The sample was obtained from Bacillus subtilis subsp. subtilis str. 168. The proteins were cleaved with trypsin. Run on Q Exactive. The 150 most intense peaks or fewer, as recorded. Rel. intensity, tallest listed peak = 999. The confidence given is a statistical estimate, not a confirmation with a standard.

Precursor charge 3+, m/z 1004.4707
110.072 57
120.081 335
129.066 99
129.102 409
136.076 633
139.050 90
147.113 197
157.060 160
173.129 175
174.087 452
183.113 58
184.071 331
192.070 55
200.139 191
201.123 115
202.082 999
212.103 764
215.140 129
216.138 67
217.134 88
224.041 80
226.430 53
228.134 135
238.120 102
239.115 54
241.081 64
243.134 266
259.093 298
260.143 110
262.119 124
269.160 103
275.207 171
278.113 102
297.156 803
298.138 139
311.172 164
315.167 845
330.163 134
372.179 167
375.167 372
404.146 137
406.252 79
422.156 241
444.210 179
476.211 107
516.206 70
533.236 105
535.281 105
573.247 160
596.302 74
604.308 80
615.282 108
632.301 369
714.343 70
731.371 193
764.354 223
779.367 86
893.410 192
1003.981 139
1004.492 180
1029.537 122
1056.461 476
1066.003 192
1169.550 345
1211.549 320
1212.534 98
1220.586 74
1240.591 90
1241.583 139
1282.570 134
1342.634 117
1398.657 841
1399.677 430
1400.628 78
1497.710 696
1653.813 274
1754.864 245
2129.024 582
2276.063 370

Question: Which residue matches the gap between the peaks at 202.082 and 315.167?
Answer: Measured gap 113.085 versus residue mass 113.084: a match to leucine or isoleucine (L/I).

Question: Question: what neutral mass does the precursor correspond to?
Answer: The calculation (m/z − 1.00728) × 3 returns 3010.390 Da.

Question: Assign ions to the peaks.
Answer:
- 147.113: y1 +K
- 275.207: y2 +K
- 406.252: y3 +M
- 535.281: y4 +E
- 764.354: y6 +ND
- 893.410: y7 +E
- 1056.461: y8 +Y
- 1169.550: y9 +L
- 1240.591: y10 +A
- 1398.657: y12 +GT
- 1497.710: y13 +V
- 1653.813: y15 +GV
- 1754.864: y16 +T
- 2129.024: y19 +PNY
- 2276.063: y20 +F
- 202.082: b2 +NS
- 315.167: b3 +I
- 444.210: b4 +E
- 573.247: b5 +E
- 129.102: y1-H2O
- 632.301: y5-H2O
- 1211.549: y21-NH3^2
- 184.071: b2-H2O
- 297.156: b3-H2O
- 298.138: b3-NH3
- 174.087: a2
- 173.129: int(SI-CO)
- 183.113: int(SI-H2O)
- 201.123: int(SI)
- 212.103: int(PN)
- 215.140: int(IE-CO)
- 241.081: int(EE-H2O)
- 243.134: int(IE)
- 259.093: int(EE)
- 260.143: int(MK)
- 278.113: int(NY)
- 330.163: int(SIE)
- 372.179: int(IEE)
- 375.167: int(PNY)
- 404.146: int(EEY-H2O)
- 422.156: int(EEY)
- 476.211: int(PNYT)
- 533.236: int(PNYTG)
- 120.081: Imm-F
- 136.076: Imm-Y

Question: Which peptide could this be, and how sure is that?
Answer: NSIEEYFPNYTGVVGTALYENDEMKK
Certainty: 0.99

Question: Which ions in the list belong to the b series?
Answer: b2, b3, b4 and b5.